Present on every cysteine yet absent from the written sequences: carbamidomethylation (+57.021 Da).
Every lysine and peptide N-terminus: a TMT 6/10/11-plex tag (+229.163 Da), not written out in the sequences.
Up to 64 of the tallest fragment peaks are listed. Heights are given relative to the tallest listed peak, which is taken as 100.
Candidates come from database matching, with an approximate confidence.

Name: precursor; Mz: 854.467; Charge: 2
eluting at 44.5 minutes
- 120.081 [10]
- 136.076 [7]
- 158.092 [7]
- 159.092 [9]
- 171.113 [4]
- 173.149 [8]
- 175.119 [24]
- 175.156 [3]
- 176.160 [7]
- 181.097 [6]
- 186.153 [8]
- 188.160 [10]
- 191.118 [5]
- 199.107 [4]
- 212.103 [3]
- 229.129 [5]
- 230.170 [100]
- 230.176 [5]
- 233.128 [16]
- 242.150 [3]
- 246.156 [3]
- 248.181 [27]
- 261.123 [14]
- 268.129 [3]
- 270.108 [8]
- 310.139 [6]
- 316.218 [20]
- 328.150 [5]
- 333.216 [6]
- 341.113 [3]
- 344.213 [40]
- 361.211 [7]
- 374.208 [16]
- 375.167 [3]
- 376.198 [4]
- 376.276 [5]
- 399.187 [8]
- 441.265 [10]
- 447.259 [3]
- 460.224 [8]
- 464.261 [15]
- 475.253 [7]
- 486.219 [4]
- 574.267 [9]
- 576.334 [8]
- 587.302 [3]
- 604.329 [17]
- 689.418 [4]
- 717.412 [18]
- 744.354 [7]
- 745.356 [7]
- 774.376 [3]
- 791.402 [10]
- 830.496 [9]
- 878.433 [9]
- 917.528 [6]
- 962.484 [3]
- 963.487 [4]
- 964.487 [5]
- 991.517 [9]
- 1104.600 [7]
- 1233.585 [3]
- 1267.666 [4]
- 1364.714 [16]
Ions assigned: 230.170 -> cleaved tag; 344.213 -> b1; 175.119 -> y1; 316.218 -> a1; 717.412 -> b4; 604.329 -> b3; 1364.714 -> y12; 233.128 -> internal PY-CO; 374.208 -> internal PYL; 464.261 -> y4; 261.123 -> internal PY; 120.081 -> imm F; 441.265 -> b2; 791.402 -> y7; 830.496 -> b5; 878.433 -> y8; 991.517 -> y9; 399.187 -> internal PTEA; 576.334 -> a3; 158.092 -> y1-NH3; 1104.600 -> y10; 136.076 -> imm Y; 917.528 -> b6; 181.097 -> internal PT-H2O; 310.139 -> internal PTE-H2O; 328.150 -> internal PTE; 229.129 -> y2-NH3; 689.418 -> a4; 171.113 -> internal PT-CO; 376.198 -> y3-NH3; 199.107 -> internal PT; 1267.666 -> y11; 246.156 -> y2; 587.302 -> b3-NH3; 774.376 -> y7-NH3
Call: NPYLLSPTEAFAR (prob. 99%)
PTMs: only the fixed ones
Theoretical neutral mass: 1706.9195 Da
Explained intensity: 71%
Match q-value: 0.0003

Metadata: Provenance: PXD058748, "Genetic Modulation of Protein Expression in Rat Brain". Sample organism: Rattus norvegicus. Experimental condition: material: whole brain. Protease for the digest: trypsin. Which instrument and fragmentation? Orbitrap Fusion and HCD.